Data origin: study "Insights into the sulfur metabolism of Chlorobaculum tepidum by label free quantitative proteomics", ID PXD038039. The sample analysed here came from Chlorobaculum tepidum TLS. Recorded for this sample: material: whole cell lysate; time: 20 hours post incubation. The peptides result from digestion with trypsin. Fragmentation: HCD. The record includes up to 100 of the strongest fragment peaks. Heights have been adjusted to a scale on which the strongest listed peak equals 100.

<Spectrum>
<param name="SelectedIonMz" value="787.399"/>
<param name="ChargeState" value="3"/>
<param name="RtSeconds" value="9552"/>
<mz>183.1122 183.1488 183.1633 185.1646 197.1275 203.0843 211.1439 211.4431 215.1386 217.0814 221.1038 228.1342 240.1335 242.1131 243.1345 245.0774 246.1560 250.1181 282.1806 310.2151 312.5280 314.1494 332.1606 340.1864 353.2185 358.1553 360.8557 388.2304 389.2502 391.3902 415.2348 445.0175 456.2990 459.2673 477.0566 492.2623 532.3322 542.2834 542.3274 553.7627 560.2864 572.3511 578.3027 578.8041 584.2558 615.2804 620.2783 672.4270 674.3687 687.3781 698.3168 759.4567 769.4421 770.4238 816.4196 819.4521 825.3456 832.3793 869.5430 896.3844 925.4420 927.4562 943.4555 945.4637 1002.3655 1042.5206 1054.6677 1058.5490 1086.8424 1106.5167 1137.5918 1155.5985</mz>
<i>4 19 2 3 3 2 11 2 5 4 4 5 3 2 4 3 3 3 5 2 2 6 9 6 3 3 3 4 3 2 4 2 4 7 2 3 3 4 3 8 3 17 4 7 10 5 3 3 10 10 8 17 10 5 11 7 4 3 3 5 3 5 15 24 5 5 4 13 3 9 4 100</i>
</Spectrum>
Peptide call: PIAADM[+15.9949]TLNYVPLEEDLAAAAR (almost certain)
Calculated monoisotopic mass: 2359.1730 Da
Explained intensity: 65%
Cleavages seen: 15 of 21
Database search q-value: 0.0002
Annotated peaks:
1155.5985: y(11)
945.4637: y(9)
183.1488: a(2)
572.3511: y(6)
943.4555: b(9)
1058.5490: y(10)
211.1439: b(2)
816.4196: y(8)
687.3781: y(7)
584.2558: int. PLEED
1106.5167: b(10)
698.3168: b(7)-18
459.2673: y(5)
340.1864: int. PLE
1042.5206: b(10)-64
215.1386: int. TL
282.1806: b(3)
927.4562: y(9)-18
615.2804: b(6)
228.1342: int. LN
578.3027: y(11)^2
243.1345: int. LE
1137.5918: y(11)-18
217.0814: int. ED-28
388.2304: y(4)
197.1275: int. VP
246.1560: y(2)
353.2185: b(4)
925.4420: b(9)-18
245.0774: int. ED
310.2151: int. VPL